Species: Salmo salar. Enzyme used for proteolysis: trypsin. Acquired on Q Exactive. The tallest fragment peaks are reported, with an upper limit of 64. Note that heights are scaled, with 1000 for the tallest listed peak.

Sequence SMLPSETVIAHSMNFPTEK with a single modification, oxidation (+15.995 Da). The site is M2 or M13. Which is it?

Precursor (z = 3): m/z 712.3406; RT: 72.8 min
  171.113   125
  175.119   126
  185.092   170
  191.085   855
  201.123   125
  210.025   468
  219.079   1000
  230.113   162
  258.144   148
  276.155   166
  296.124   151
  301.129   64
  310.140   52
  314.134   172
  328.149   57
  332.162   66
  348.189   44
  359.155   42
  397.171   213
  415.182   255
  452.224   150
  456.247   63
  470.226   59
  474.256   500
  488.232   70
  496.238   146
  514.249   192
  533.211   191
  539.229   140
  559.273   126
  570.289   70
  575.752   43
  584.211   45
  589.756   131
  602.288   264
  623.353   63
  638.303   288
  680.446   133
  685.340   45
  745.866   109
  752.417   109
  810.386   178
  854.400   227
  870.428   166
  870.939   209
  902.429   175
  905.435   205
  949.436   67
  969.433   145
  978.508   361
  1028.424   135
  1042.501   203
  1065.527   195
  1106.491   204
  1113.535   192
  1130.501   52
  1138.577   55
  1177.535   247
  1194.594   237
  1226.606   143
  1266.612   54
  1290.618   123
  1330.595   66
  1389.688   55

Putting the modification on M13 matches b2 at 219.079, y9 at 1106.491 and y10 at 1177.535; putting it on M2 does not. The site is M13, and the peptide is written SMLPSETVIAHSM(+15.99)NFPTEK.

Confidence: confident, 99%
What each peak is:
- y2, 276.155
- y4, 474.256
- y8, 969.433
- y9, 1106.491
- y10, 1177.535
- y11, 1290.618
- y12, 1389.688
- y13²⁺, 745.866
- y14²⁺, 810.386
- y16²⁺, 902.429
- b2, 219.079
- b3, 332.162
- y2-H2O, 258.144
- y4-H2O, 456.247
- y8-CH4SO, 905.435
- y10-CH4SO, 1113.535
- y11-CH4SO, 1226.606
- y16-CH4SO²⁺, 870.428
- a2, 191.085
- internal PSE-H2O, 296.124
- internal PTE-H2O, 310.140
- internal PSE, 314.134
- internal PTE, 328.149
- internal PSET, 415.182
- internal PSETV, 514.249